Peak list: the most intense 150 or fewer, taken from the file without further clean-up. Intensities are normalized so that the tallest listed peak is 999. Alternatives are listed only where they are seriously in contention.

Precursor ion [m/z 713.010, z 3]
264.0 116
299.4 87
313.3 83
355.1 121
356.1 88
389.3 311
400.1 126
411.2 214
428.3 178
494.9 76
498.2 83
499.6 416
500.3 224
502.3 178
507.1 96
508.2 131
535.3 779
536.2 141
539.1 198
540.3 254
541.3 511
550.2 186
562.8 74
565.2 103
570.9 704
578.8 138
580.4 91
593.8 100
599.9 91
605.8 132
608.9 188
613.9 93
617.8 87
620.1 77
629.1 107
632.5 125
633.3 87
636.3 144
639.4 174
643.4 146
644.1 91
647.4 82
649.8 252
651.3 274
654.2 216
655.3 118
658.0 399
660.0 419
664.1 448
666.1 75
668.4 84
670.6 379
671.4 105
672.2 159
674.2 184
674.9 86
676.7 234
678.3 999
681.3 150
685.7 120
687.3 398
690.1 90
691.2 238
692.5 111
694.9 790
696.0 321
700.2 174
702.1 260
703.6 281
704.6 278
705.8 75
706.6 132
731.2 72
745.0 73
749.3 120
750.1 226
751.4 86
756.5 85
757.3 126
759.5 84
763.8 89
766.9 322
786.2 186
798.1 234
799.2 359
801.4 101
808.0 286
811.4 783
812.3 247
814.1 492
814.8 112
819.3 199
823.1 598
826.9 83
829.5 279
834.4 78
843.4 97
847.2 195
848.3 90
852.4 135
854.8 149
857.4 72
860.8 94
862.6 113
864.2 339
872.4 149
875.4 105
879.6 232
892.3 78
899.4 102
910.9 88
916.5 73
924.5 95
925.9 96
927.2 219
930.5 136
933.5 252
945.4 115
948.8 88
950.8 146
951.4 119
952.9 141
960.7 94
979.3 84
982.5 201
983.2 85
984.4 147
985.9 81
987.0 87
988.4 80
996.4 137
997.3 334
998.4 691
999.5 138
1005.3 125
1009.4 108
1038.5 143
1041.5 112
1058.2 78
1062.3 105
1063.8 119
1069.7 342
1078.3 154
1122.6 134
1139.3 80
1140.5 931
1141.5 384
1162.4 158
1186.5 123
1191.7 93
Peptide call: GIADALADAEAAAWDGVEYTK
Confidence: high
Modifications: none; Calculated monoisotopic mass: 2136.0011 Da; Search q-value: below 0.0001; Precursor neutral mass: 2136.008 Da; Order taken from the database: G1-A5, A7-A9, D15-G16, T20-K21
Ion assignments: y_3 at 411.2, b_5 at 428.3, b_11²⁺ at 499.6, b_12²⁺ at 535.3, y_4 at 540.3, b_6 at 541.3, b_13²⁺ at 570.9, y_11²⁺ at 605.8, y_5 at 639.4, b_14²⁺ at 664.1, y_12²⁺ at 670.6, b_17²⁺ or y_15²⁺ at 799.2, y_7 at 811.4, y_7 isotope at 812.3, b_18²⁺ at 864.2, b_19²⁺ at 945.4, y_8 at 997.3, b_11 at 998.4, b_11 isotope at 999.5, y_10 at 1139.3, b_13 at 1140.5, b_13 isotope at 1141.5

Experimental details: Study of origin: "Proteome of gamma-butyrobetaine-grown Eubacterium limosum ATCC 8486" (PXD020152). Organism of origin: Eubacterium limosum. The sample: strain: ATCC 8486; genome: CP019962.1; material: cells; treatment: gamma-butyrobetaine as growth substrate; dose: 50 mM; medium: defined anaerobic low salt medium. Proteolysis was carried out with trypsin. Instrument: Orbitrap Fusion. MS2 resolution: low (0.5 m/z tolerance).